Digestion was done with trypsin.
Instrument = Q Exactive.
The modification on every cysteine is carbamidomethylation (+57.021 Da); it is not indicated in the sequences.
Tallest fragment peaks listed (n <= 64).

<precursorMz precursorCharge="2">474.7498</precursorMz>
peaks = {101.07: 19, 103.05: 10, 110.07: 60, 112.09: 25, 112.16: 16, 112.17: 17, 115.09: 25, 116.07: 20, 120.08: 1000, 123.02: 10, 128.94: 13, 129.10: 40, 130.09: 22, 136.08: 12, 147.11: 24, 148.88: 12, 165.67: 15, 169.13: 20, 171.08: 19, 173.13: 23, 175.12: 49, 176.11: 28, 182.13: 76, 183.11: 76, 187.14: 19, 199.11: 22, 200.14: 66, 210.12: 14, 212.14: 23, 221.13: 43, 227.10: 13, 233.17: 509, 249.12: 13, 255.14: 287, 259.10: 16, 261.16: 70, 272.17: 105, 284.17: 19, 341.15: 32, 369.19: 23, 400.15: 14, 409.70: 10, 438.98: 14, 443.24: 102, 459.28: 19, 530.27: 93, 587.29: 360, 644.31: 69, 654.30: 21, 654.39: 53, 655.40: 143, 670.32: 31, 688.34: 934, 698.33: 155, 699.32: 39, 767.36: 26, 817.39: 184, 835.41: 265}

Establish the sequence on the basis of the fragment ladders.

At charge 2+, a precursor m/z of 474.7498 gives a neutral mass of 947.485 Da.

y series read C-terminus first; origin at water plus a proton (19.018):
y1 175.12: +156.10 = R
y2 272.17: +97.05 = P
y4 443.24: +171.07 = a mass that would fit G + N
y5 530.27: +87.03 = S
y6 587.29: +57.02 = G
y7 688.34: +101.05 = T
y8 835.41: +147.07 = F
Between the last y ion and the whole peptide (MH+): 113.08 = L/I

Result: LFTGS<171.07>PR, incomplete where a mass is shown. L stands for leucine or isoleucine, which have the same mass.

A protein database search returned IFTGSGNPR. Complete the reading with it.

171.07: GN, 171.064 by calculation
Total: 947.482 Da calculated, 947.485 Da from the precursor.

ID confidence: 0.99
Peak annotations: imm(R-NH3) at 112.09, imm(F) at 120.08, y1 at 175.12, internal-FT-CO at 221.13, a2 at 233.17, internal-FT at 249.12, y2-NH3 at 255.14, internal-SGN at 259.10, b2 at 261.16, y2 at 272.17, y3-NH3 at 369.19, y4 at 443.24, y5 at 530.27, y6 at 587.29, y7-H2O at 670.32, y7 at 688.34, y8-H2O at 817.39, y8 at 835.41